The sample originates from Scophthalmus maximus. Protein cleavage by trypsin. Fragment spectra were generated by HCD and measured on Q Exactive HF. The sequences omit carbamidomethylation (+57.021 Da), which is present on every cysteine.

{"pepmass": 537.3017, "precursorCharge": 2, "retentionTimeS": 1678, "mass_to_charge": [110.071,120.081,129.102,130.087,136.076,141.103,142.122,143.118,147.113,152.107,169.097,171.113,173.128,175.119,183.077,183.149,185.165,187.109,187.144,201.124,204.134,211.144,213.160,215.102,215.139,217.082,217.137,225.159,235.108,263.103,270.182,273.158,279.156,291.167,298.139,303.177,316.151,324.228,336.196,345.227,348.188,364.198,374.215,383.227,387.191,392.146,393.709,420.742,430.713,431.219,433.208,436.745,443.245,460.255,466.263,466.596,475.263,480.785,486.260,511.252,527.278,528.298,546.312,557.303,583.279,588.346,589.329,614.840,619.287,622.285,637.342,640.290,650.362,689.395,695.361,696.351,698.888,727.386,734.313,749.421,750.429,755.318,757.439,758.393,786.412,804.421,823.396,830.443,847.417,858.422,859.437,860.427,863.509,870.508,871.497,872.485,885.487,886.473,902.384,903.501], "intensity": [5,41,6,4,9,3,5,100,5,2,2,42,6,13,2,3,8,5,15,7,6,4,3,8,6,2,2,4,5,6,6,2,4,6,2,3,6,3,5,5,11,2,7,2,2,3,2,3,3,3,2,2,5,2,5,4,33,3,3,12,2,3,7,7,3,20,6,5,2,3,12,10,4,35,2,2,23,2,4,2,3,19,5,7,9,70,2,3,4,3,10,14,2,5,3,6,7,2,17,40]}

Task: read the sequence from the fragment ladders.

The precursor m/z of 537.3017 at charge 2+ translates to a neutral mass of 1072.589 Da.

y fragments, read from the C-terminus, starting with one water and one proton (19.018):
y1 175.119: +156.101 = R
y2 303.177: +128.058 = Q
y3 374.215: +71.038 = A
y4 475.263: +101.048 = T
y5 588.346: +113.083 = L/I
y6 689.395: +101.049 = T
y7 804.421: +115.026 = D
Whole peptide (MH+) minus the last y ion: 269.18 = tentatively L/I + R, order unknown

Reading the b ions from the N-terminus, with a proton (1.007) as the start:
b2 171.113: +170.106 = tentatively A + V, or G + L/I, order unknown
b3 270.182: +99.069 = V
b5 486.260: +216.078 = tentatively D + T, or E + S, order unknown

From these steps alone: (170.106 Da)VDTLTAQR. L is written for L/I.

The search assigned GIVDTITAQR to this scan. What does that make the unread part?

170.106: GI, 170.106 by calculation
Total: 1072.588 Da calculated, 1072.589 Da from the precursor.

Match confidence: confident
Peak labels: a2 143.118 | b2 171.113 | y1 175.119 | internal IV-CO 185.165 | internal VD-CO 187.109 | internal TI-CO 187.144 | internal IV 213.160 | internal VD 215.102 | internal TI 215.139 | internal DT 217.082 | b3 270.182 | internal VDT-H2O 298.139 | y2 303.177 | internal VDT 316.151 | y6-H2O++ 336.196 | y3 374.215 | y7-H2O++ 393.709 | y8-H2O++ 443.245 | y4 475.263 | b5 486.260 | parent-H2O++ 528.298 | y5 588.346 | y6 689.395 | y7-H2O 786.412 | y7 804.421 | y8-H2O 885.487